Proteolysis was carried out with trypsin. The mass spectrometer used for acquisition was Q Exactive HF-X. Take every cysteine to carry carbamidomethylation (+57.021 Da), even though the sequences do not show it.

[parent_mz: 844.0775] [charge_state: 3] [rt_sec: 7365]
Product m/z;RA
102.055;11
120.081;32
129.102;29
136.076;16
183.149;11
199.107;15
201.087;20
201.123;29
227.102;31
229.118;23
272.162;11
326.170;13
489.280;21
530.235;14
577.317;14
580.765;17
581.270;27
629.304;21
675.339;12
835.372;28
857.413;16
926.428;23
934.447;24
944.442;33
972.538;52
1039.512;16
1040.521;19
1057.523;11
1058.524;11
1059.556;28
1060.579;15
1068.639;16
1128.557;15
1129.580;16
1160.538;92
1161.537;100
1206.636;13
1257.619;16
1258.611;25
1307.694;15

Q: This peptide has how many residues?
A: 23 residues.

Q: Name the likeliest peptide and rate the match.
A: TGAHYVIDSIAELPEVCADINSR
How sure: 99%

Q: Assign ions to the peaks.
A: 102.055 immonium E | 136.076 immonium Y | 272.162 internal-SIA | 326.170 internal-PEV | 489.280 y4 | 530.235 b5 | 580.765 y10^2 | 629.304 b6 | 675.339 y6 | 835.372 y7 | 857.413 b8 | 926.428 b9-H2O | 934.447 y8 | 944.442 b9 | 1039.512 b10-H2O | 1040.521 b10-H2O M+1 | 1057.523 b10 | 1058.524 b10 M+1 | 1128.557 b11 | 1160.538 y10 | 1161.537 y10 M+1 | 1257.619 b12 | 1258.611 b12 M+1

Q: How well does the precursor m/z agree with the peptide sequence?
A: The error is -2.5 ppm, given a calculated m/z of 844.0796.

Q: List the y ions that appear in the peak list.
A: y4, y6, y7, y8 and y10.

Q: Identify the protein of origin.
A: Phosphonoacetaldehyde hydrolase (DPMN_185244, A0A9D4I862, Dreissena polymorpha), residues 252 to 274.

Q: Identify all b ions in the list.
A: b5, b6, b8, b9, b10, b11 and b12.